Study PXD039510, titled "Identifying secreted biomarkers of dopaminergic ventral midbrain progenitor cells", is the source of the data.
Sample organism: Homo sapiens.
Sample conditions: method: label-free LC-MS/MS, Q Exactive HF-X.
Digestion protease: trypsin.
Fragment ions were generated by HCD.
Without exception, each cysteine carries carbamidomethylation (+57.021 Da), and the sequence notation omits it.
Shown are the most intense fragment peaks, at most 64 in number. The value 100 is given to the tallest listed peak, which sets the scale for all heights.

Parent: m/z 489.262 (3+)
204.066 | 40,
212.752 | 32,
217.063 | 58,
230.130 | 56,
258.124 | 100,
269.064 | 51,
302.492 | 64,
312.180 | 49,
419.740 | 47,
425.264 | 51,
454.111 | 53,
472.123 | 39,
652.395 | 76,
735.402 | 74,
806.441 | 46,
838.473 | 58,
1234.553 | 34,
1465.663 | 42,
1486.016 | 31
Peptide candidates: {"AWIAGEWQVLHR": 0.90}
Mods: none | Formula: C69H100N20O16 | Matched intensity: 44% | Cleavages seen: 5 of 11 | Protein match: Protogenin (PRTG, Q2VWP7) | Protein positions: 862-873 | Species: Homo sapiens | Order not shown by the fragments: A1-W2, I3-E6, Q8-V9, H11-R12
Fragment matches:
258.124: b2
652.395: y5
838.473: y6
230.130: a2
425.264: y3
312.180: y2
419.740: y6^2